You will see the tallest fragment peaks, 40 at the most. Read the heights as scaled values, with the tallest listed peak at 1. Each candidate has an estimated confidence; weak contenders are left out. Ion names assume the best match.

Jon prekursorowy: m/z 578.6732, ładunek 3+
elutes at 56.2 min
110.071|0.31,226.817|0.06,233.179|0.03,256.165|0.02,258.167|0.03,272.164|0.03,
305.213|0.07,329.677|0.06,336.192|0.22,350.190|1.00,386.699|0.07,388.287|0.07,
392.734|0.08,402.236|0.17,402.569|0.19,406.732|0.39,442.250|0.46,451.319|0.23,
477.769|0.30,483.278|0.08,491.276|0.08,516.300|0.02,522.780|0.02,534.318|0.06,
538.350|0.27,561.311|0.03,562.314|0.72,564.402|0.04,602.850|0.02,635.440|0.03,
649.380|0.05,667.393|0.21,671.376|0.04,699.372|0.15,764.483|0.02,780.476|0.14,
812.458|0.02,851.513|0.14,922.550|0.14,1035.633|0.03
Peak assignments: 451.319 y1; 538.350 y2; 667.393 y3; 780.476 y4; 851.513 y5; 922.550 y6; 1035.633 y7; 491.276 b2; 562.314 b3; 699.372 b4; 350.190 b4^2; 812.458 b5; 406.732 b5^2; 442.250 b6^2; 477.769 b7^2; 649.380 y3-H2O; 671.376 a4; 256.165 internal-LAA; 110.071 immonium H; 305.213 intact tag
Interpretation: [TMTpro]-DAAHLAALESK[TMTpro] - 99%
Modifications: a TMTpro tag on the N-terminus and a TMTpro tag on K11 | Formula: C64[13C]14H130N16[15N]4O23 | Precursor error: +0.5 ppm | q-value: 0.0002 | Precursor neutral mass: 1732.998 Da

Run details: Digestion protease: trypsin. Mass spectrometer: Orbitrap Fusion Lumos.